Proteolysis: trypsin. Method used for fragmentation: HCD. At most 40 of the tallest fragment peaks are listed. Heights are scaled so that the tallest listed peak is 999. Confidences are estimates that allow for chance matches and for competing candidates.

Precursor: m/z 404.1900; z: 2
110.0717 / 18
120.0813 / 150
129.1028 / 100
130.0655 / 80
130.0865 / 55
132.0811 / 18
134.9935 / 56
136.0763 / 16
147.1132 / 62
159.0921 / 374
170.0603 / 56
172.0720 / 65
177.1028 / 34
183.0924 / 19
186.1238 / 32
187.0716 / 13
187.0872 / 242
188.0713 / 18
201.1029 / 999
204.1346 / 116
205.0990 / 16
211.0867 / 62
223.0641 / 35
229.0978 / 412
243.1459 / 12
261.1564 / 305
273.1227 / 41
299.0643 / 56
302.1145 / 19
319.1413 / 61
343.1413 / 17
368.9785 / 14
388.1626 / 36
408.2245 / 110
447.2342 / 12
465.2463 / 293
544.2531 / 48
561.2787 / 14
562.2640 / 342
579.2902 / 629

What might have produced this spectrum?
(ac)-WNGFGGK
Confidence: 90%

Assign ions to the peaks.
147.11 -> y1; 204.13 -> y2; 261.16 -> y3; 408.22 -> y4; 465.25 -> y5; 579.29 -> y6; 229.10 -> b1; 343.14 -> b2; 129.10 -> y1-H2O; 130.09 -> y1-NH3; 186.12 -> y2-H2O; 243.15 -> y3-H2O; 562.26 -> y6-NH3; 201.10 -> a1; 172.07 -> int. NG; 177.10 -> int. GF-CO; 205.10 -> int. GF; 319.14 -> int. NGF; 120.08 -> Imm-F; 159.09 -> Imm-W